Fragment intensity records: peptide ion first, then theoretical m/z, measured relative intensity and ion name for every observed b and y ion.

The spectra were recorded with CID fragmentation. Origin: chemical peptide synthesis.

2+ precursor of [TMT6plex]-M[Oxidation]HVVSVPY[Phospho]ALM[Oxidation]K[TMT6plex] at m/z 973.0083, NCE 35
376.276 41 y1
377.206 15 b1
498.281 4 b7++
514.265 14 b2
523.311 9 y2
524.261 4 y6++
613.333 32 b3
617.311 3 y8++
619.796 4 b8++
636.395 4 y3
655.314 5 b9++
666.845 3 y9++
707.432 9 y4
711.856 3 b10++
712.401 41 b4
716.380 6 y10++
784.909 14 y11++
785.374 8 b11++
799.433 19 b5
898.502 60 b6
950.462 61 y5
1047.515 100 y6
1146.583 19 y7
1233.615 46 y8
1238.584 2 b8
1309.621 7 b9
1332.684 37 y9
1422.705 2 b10
1431.752 9 y10
1568.811 11 y11
1569.741 12 b11

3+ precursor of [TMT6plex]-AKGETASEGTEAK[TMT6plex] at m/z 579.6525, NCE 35
243.666 2 b3++
288.681 1 y3++
301.207 3 b1
339.205 1 y4++
358.711 18 b5++
367.716 2 y5++
376.276 56 y1
394.229 7 b6++
429.302 8 b2
432.237 3 y6++
437.745 5 b7++
447.313 70 y2
475.753 7 y7++
486.324 6 b3
502.267 26 b8++
511.272 4 y8++
530.777 11 b9++
561.796 48 y9++
615.366 5 b4
626.317 2 y10++
645.822 100 b11++
654.828 3 y11++
677.403 9 y4
681.341 50 b12++
716.414 22 b5
718.875 3 y12++
734.425 19 y5
787.451 8 b6
863.467 2 y6
874.483 5 b7
950.499 3 y7
1003.526 12 b8

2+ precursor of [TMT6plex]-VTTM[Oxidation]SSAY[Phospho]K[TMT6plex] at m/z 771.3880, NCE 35
329.239 24 b1
376.276 19 y1
389.191 2 y4++
430.286 20 b2
506.225 2 y6++
531.334 18 b3
556.748 1 y7++
607.272 2 y8++
619.305 12 y2
678.369 26 b4
690.343 100 y3
765.401 4 b5
777.375 12 y4
852.433 5 b6
864.407 40 y5
923.471 10 b7
1011.442 11 y6
1112.490 11 y7
1166.500 5 b8
1213.537 23 y8

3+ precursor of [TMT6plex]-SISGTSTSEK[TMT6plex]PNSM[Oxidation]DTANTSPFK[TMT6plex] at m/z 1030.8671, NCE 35
376.276 13 y1
430.286 7 b2
620.397 33 y3
675.387 7 b5
707.429 20 y4
718.904 40 b10++
762.419 13 b6
808.477 13 y5
827.901 7 y13++
863.467 7 b7
867.967 7 b13++
922.520 13 y6
993.557 13 y7
998.999 100 b15++
1006.530 13 y14++
1079.542 20 b9
1085.041 13 b17++
1094.604 33 y8
1114.567 7 y16++
1142.062 7 b18++
1208.607 7 y18++
1209.631 7 y9
1236.102 20 b20++
1287.641 7 y20++
1331.158 20 y21++
1358.163 7 b22++
1436.800 33 b10
1654.794 13 y13

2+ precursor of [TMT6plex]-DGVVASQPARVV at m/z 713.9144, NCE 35
345.197 32 b1
373.256 2 y3
402.219 19 b2
444.293 1 y4
501.287 45 b3
541.346 25 y5
600.355 38 b4
605.841 100 b10++
655.375 30 b11++
669.404 5 y6
671.393 28 b5
756.436 20 y7
758.425 15 b6
827.473 39 y8
886.483 52 b7
926.542 46 y9
983.536 3 b8
1025.610 6 y10
1054.573 6 b9
1082.632 52 y11

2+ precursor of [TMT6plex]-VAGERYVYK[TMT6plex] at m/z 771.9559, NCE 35
329.239 42 b1
371.724 10 b5++
376.276 61 y1
400.276 25 b2
401.239 3 y4++
453.256 4 b6++
457.297 12 b3
479.290 73 y5++
502.790 7 b7++
539.339 60 y2
543.811 6 y6++
572.322 6 y7++
584.322 18 b8++
586.340 63 b4
607.840 22 y8++
638.407 32 y3
742.441 100 b5
801.471 76 y4
905.504 13 b6
957.572 57 y5
1004.573 29 b7
1086.615 5 y6
1143.636 27 y7
1167.636 53 b8
1214.673 66 y8

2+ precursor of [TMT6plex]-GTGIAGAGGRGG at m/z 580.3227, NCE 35
287.192 8 b1
289.162 1 y3
301.654 1 y8++
346.183 1 y4
358.196 1 y9++
386.707 1 y10++
388.239 9 b2
403.205 6 y5
437.230 3 y11++
445.261 18 b3
474.242 5 y6
514.296 100 b10++
531.263 28 y7
542.807 33 b11++
558.345 95 b4
602.300 24 y8
629.382 35 b5
686.403 25 b6
715.385 8 y9
757.441 38 b7
772.406 19 y10
814.462 15 b8
871.484 15 b9
873.454 11 y11